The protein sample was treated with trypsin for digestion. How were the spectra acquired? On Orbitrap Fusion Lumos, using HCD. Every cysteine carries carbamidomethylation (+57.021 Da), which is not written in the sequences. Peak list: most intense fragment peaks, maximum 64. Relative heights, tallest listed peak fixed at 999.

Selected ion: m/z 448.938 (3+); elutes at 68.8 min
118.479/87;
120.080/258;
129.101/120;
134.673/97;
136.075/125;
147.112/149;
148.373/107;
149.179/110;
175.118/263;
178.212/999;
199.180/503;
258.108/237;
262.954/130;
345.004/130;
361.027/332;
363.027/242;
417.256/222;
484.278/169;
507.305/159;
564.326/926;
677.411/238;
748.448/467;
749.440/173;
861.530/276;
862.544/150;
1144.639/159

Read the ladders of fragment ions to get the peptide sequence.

In neutral form, the 3+ precursor at m/z 448.938 has a mass of 1343.792 Da.

y ions read from the C-terminal end; the starting point is water plus a proton (19.018):
y1 175.118: +156.100 = R
y(n) 417.256: +242.138 = a gap, perhaps E + L/I, or K + N
y(n) 564.326: +147.070 = F
y(n) 677.411: +113.085 = L/I
y(n) 748.448: +71.037 = A
y(n) 861.530: +113.082 = L/I
Last y -> MH+ (whole peptide): 483.27 = a stretch of undetermined residues

These steps get as far as <483.27>LALF<242.138>R, leaving the gaps open. Mass does not tell L from I, so L stands for either.

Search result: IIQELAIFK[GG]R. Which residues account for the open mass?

483.27 = IIQE (calculated 483.269)
242.138 = K[GG] (calculated 242.138)
Whole peptide: calculated 1343.793 Da, measured 1343.792.

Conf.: 99%
Peak assignments: [(120.080, "imm(F)"), (175.118, "y1"), (199.180, "a2"), (258.108, "int. QE"), (417.256, "y2"), (484.278, "b4"), (564.326, "y3"), (677.411, "y4"), (748.448, "y5"), (861.530, "y6")]